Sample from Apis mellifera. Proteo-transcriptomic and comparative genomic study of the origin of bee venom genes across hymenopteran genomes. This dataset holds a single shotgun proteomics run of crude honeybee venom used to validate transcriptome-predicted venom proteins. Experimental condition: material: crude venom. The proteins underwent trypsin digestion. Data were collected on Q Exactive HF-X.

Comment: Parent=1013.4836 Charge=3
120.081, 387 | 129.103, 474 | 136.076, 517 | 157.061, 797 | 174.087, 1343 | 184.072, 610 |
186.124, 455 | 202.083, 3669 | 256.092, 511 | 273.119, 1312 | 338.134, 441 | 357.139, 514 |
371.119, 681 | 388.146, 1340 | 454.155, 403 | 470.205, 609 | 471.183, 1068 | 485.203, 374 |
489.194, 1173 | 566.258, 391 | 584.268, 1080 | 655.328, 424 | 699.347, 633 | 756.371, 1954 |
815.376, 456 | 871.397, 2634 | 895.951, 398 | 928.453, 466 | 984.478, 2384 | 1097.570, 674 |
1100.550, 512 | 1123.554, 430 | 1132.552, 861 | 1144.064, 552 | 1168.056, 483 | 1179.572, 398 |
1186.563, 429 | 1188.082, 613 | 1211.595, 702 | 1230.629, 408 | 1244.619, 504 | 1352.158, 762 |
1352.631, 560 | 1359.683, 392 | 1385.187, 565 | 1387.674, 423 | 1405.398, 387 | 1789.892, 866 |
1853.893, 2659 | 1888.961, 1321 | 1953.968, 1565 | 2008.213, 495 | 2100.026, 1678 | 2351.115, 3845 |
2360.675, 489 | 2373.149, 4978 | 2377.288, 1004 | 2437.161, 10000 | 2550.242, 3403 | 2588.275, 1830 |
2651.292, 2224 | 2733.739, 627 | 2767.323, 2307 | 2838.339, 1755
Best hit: NSADTISSYFVGKM[+15.9949]YFNLIDTK[+57.0215]C[+57.0215]YK, probability 85%; or another sequence or form, probability 15%
Calculated monoisotopic mass: 3037.4201 Da
Error: +2.9 ppm
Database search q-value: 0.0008
Neutral mass: 3037.429 Da
Order not fixed by the main ion series: N1-S2, S7-Y9, F10-V11, G12-N17, C23-K25
Labelled peaks: 470.205 is y3 +C[+57.0215]YK, 655.328 is y4 +K[+57.0215], 756.371 is y5 +T, 871.397 is y6 +D, 984.478 is y7 +I, 1097.570 is y8 +L, 1853.893 is y14, 2100.026 is y16 +FV, 2437.161 is y19 +SSY, 2550.242 is y20 +I, 2651.292 is y21 +T, 202.083 is b2 +NS, 273.119 is b3 +A, 388.146 is b4 +D, 489.194 is b5 +T, 129.103 is y1-H2O, 1789.892 is y14-CH4SO, 1888.961 is y15-CH4SO, 2373.149 is y19-CH4SO, 184.072 is b2-H2O, 256.092 is b3-NH3, 371.119 is b4-NH3, 471.183 is b5-H2O, 584.268 is b6-H2O, 174.087 is a2, 186.124 is internal GK, 338.134 is internal SSY, 485.203 is internal SSYF, 120.081 is immonium F, 136.076 is immonium Y